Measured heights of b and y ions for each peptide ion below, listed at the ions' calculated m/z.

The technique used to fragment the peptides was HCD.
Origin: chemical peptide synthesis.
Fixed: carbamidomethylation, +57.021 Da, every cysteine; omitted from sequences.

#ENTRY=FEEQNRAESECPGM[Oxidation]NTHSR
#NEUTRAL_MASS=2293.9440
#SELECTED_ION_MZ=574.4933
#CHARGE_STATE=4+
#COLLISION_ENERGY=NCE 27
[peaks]
* 175.1190;1 (y1)
* 262.1510;4 (y2)
* 277.1183;36 (b2)
* 305.8082;2 (y8+++)
* 381.1716;1 (y6++)
* 399.2099;5 (y3)
* 402.6854;3 (b6++)
* 406.1609;4 (b3)
* 409.6823;1 (y7++)
* 438.2039;2 (b7++)
* 458.2087;43 (y8++)
* 500.2576;4 (y4)
* 502.7253;5 (b8++)
* 534.2195;1 (b4)
* 538.2240;16 (y9++)
* 546.2413;2 (b9++)
* 549.9036;2 (y14+++)
* 587.9179;11 (y15+++)
* 602.7453;3 (y10++)
* 610.7626;2 (b10++)
* 614.3005;8 (y5)
* 630.6041;16 (y16+++)
* 646.2614;11 (y11++)
* 673.6183;100 (y17+++)
* 690.7779;3 (b11++)
* 710.7827;3 (y12++)
* 716.6325;35 (y18+++)
* 746.3012;3 (y13++)
* 761.3359;3 (y6)
* 767.8150;1 (b13++)
* 818.3574;3 (y7)
* 915.4102;16 (y8)
* 945.4025;2 (y16++)
* 1004.4432;2 (b8)
* 1074.4451;1 (y18++)
* 1075.4408;2 (y9)
* 1220.5178;1 (b10)
END

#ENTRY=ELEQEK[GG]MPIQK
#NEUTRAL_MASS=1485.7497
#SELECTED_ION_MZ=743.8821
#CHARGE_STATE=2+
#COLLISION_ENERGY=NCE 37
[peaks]
* 147.1128;21 (y1)
* 243.1339;21 (b2)
* 275.1714;33 (y2)
* 372.1765;10 (b3)
* 388.2554;11 (y3)
* 485.3082;100 (y4)
* 616.3487;30 (y5)
* 629.2777;6 (b5)
* 858.4866;12 (y6)
* 987.5292;15 (y7)
END

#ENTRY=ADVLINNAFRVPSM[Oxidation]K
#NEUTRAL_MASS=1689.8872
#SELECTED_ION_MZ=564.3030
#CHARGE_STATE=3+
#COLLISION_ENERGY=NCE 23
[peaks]
* 187.0713;11 (b2)
* 286.1397;32 (b3)
* 399.2238;14 (b4)
* 440.7391;1 (y7++)
* 476.2577;1 (y8++)
* 478.2330;4 (y4)
* 512.3079;4 (b5)
* 533.2791;4 (y9++)
* 557.8038;1 (b10++)
* 590.3006;42 (y10++)
* 646.8427;100 (y11++)
* 703.3846;79 (y12++)
* 752.9189;23 (y13++)
* 810.4323;5 (y14++)
* 811.4308;1 (b8)
END

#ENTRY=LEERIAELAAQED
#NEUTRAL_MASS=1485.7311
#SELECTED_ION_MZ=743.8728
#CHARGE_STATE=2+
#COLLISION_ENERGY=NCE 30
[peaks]
* 134.0448;42 (y1)
* 243.1339;13 (b2)
* 263.0874;31 (y2)
* 391.1460;21 (y3)
* 462.1831;11 (y4)
* 477.7664;28 (b8++)
* 513.2849;41 (b9++)
* 528.2776;9 (b4)
* 548.8035;11 (b10++)
* 677.3541;23 (b12++)
* 712.3988;22 (b6)
* 841.4414;69 (b7)
* 954.5255;52 (b8)
* 1025.5626;100 (b9)
* 1096.5997;85 (b10)
* 1224.6583;57 (b11)
END

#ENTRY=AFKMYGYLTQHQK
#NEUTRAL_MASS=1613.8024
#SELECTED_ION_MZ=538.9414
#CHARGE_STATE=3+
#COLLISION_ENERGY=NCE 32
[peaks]
* 147.1128;32 (y1)
* 219.1128;13 (b2)
* 270.6481;2 (y4++)
* 275.1714;18 (y2)
* 321.1719;14 (y5++)
* 347.2078;4 (b3)
* 377.7140;13 (y6++)
* 412.2303;44 (y3)
* 459.2456;4 (y7++)
* 478.2483;10 (b4)
* 487.7563;12 (y8++)
* 540.2889;19 (y4)
* 569.2880;18 (y9++)
* 634.8082;26 (y10++)
* 641.3365;100 (y5)
* 698.3331;31 (b6)
* 698.8557;43 (y11++)
* 734.8557;2 (b12++)
* 754.4206;38 (y6)
* 772.3900;7 (y12++)
* 861.3964;36 (b7)
* 917.4839;6 (y7)
* 974.4804;24 (b8)
* 1137.5687;13 (y9)
* 1268.6093;4 (y10)
END

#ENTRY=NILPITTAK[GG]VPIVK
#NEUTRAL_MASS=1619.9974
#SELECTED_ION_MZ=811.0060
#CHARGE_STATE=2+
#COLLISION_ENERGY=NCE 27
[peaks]
* 147.1128;5 (y1)
* 228.1343;63 (b2)
* 246.1812;4 (y2)
* 341.2183;37 (b3)
* 438.2711;3 (b4)
* 456.3181;18 (y4)
* 535.8320;4 (y9++)
* 555.3865;4 (y5)
* 592.3741;2 (y10++)
* 640.9005;77 (y11++)
* 652.4028;1 (b6)
* 697.4425;36 (y12++)
* 797.5244;7 (y6)
* 868.5615;7 (y7)
* 969.6091;11 (y8)
* 1066.6255;1 (b9)
* 1070.6569;22 (y9)
* 1165.6940;4 (b10)
* 1183.7408;6 (y10)
* 1280.7937;100 (y11)
* 1393.8777;7 (y12)
END